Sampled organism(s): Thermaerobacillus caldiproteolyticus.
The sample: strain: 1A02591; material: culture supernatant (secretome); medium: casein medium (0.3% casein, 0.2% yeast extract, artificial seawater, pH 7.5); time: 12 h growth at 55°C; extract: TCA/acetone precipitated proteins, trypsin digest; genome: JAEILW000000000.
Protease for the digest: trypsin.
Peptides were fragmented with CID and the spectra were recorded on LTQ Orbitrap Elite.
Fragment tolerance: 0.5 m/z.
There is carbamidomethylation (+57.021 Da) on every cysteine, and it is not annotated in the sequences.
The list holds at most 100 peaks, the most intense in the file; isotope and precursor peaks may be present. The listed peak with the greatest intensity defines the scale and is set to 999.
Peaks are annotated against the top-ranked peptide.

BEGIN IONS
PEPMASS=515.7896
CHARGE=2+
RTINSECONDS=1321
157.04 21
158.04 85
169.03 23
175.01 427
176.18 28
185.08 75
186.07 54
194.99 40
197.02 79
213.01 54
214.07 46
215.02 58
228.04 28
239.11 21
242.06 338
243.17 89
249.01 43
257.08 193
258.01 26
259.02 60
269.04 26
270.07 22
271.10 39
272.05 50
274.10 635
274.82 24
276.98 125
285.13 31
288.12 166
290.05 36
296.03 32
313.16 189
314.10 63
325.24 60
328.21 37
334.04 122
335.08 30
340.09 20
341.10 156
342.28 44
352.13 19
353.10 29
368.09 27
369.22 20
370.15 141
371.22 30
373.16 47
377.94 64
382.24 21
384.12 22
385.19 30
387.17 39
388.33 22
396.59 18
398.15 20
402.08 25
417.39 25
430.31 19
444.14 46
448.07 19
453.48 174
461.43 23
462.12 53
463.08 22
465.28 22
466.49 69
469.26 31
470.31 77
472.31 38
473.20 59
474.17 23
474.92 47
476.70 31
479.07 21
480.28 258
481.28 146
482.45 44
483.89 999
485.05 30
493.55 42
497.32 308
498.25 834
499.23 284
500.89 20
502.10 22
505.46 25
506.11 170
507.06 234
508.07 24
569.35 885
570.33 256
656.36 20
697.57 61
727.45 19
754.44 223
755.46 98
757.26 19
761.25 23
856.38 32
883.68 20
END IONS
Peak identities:
y1 175.01
y2 274.10
y3 373.16
y4 472.31
y5 569.35
y7 754.44
b2 276.98
b3 334.04
b4 462.12
b8 856.38
y1-H2O 157.04
y1-NH3 158.04
y2-NH3 257.08
b2-H2O 259.02
b4-H2O 444.14
a2 249.01
parent-H2O 2+ 507.06
b4 13C 463.08
y5 13C 570.33
y7 13C 755.46
Ranked matches: {"M[Oxidation]EGKPVVVR": "99%"}
Elemental formula: C44H79N13O13S; Theoretical neutral mass: 1029.5641 Da; Precursor mass error: +0.5 ppm; Explained intensity: 36%; Cleavages seen: 7 of 8; Protein's organism: Thermaerobacillus caldiproteolyticus